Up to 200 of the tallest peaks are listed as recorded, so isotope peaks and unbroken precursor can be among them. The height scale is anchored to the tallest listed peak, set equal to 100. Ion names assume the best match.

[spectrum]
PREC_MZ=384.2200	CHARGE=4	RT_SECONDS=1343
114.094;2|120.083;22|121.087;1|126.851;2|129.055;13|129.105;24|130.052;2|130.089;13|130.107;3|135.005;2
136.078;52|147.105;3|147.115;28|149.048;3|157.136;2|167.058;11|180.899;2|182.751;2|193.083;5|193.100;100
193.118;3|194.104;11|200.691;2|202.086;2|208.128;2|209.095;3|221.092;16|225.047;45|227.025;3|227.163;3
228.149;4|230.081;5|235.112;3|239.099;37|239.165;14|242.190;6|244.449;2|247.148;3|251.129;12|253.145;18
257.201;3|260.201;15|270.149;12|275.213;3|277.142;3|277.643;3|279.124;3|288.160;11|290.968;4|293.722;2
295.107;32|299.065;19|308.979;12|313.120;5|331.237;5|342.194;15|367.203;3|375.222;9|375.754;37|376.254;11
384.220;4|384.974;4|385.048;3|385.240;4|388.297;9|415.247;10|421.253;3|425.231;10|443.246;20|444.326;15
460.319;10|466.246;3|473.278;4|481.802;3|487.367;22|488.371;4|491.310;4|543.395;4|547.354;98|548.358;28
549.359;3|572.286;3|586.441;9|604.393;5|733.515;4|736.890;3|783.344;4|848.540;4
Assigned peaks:
- y1, 147.115
- y2, 275.213
- y3, 388.297
- y4, 487.367
- y5, 586.441
- y5 2+, 293.722
- y6, 733.515
- y7, 848.540
- b2, 228.149
- y1-H2O, 129.105
- y1-NH3, 130.089
- y2-H2O, 257.201
- y8-H2O 2+, 473.278
- immonium F, 120.083
- immonium F iso1, 121.087
- y1-H2O iso1, 130.107
- y4 iso1, 488.371
Sequence: RATLEN(deam)DFVVLKK (likely) or RATLENDFVVLKK isolated at M+1 (long shot)
The extra dalton could be deamidation or an isotope peak.
Protein match: Keratin, type II cytoskeletal 78 (KRT78, Q8N1N4)

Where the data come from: Derived from Homo sapiens. Proteins were digested with trypsin. Fragmentation mode: HCD.